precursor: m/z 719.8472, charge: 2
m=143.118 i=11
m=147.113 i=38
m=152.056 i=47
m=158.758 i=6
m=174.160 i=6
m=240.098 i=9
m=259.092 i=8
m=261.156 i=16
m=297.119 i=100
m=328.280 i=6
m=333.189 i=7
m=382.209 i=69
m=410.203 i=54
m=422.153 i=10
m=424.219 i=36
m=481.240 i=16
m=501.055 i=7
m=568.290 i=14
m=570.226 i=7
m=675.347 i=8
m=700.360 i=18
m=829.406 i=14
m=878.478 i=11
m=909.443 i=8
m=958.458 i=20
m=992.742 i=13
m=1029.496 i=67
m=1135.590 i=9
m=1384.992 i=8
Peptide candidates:
1. [Gln->pyro-Glu]-QQGLAEEYLYNK [0.99]
Calculated mass: 1437.6776 Da
Error: +1.6 ppm
Share of listed intensity explained: 74%
Bonds covered: 9 of 11
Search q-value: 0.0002
Protein: DNA topoisomerase 2 top-2 (top-2, Q23670)
Protein positions: 712-723
Neutral mass: 1437.680 Da
Fragment annotation: 147.113 y1, 240.098 b2, 259.092 internal EE, 261.156 y2, 297.119 b3, 382.209 a4, 410.203 b4, 422.153 internal EEY, 424.219 y3, 481.240 b5, 700.360 y5, 829.406 y6, 958.458 y7, 1029.496 y8

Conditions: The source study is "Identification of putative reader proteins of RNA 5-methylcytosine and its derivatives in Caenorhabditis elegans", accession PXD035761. The biological source of the sample is Caenorhabditis elegans. Recorded for this sample: material: whole worm lysate, RNA bait pulldown; time: gravid adult; medium: NGM plates with E. coli HB101. The sample was digested using trypsin. MS instrument: Q Exactive. Note that fragments of known charge are reported as if singly charged.